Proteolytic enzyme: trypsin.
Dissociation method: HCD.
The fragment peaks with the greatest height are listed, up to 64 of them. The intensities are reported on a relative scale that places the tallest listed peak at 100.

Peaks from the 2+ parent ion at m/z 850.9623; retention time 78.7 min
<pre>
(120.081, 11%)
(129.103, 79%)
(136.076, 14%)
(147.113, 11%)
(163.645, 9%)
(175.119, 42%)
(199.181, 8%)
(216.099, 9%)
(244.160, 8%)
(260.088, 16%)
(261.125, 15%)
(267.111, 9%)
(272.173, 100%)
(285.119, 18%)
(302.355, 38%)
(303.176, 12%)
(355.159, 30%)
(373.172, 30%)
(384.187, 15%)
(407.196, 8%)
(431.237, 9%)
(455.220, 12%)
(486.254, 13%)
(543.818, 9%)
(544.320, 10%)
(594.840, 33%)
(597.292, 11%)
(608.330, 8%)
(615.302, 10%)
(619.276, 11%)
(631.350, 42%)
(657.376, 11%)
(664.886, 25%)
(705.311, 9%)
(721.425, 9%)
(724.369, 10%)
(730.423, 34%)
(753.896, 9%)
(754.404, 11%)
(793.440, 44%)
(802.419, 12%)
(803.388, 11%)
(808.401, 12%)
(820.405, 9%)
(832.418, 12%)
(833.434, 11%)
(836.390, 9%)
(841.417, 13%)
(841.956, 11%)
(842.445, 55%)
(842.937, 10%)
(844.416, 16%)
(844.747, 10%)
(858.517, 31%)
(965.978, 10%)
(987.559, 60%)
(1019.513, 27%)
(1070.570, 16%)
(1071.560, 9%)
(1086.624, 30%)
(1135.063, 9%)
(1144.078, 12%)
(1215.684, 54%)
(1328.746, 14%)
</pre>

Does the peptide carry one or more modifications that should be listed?
None.

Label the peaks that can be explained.
987.559 y8, 842.445 precursor-17^2, 1215.684 y10, 793.440 y14^2, 175.119 y1, 631.350 y5, 730.423 y6, 858.517 y7, 373.172 b4, 1086.624 y9, 355.159 b4-18, 664.886 y11^2, 260.088 b3, 1070.570 b10, 1328.746 y11, 486.254 b5, 303.176 y2, 841.956 precursor-18^2, 597.292 b6-18, 615.302 b6, 544.320 y4, 543.818 y9^2, 431.237 y3, 721.425 y12^2, 608.330 y10^2

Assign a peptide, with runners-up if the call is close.
DGSLLEVEKVSLQQR [0.99]

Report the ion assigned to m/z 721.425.
The ion y12^2 gives the peak at m/z 721.425; it corresponds to the last 12 residues (LLEVEKVSLQQR), charge 2+.